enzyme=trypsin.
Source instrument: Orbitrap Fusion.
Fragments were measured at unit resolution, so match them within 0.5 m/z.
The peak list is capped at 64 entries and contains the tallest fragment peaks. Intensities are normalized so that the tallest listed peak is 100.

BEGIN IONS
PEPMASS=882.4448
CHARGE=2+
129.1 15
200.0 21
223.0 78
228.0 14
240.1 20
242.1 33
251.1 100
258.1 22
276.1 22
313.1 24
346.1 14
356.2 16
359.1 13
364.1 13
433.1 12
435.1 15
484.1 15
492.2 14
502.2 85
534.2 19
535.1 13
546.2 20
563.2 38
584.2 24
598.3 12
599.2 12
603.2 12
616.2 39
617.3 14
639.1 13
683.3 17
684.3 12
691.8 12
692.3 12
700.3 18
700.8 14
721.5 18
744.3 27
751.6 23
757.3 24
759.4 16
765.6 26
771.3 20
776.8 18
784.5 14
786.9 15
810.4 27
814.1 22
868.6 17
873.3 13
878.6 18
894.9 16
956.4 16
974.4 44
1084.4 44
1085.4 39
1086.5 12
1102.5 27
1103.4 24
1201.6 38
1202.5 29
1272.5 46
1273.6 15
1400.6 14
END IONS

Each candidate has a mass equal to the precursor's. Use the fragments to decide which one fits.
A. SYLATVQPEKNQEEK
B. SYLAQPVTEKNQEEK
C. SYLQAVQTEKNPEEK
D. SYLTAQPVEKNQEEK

Answer: C
Matches (b and y ions) = 8 for A, 11 for B, 16 for C and 8 for D.

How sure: 99%
Marked peaks:
276.1  y2
502.2  y4
616.2  y5
744.3  y6
974.4  y8
1102.5  y9
1201.6  y10
1272.5  y11
1400.6  y12
700.8  y12(2+)
757.3  y13(2+)
251.1  b2
364.1  b3
492.2  b4
563.2  b5
129.1  y1-H2O
258.1  y2-H2O
598.3  y5-H2O
599.2  y5-NH3
956.4  y8-H2O
346.1  b3-H2O
546.2  b5-NH3
223.0  a2
617.3  y5 iso1
1103.4  y9 iso1
1202.5  y10 iso1
1273.6  y11 iso1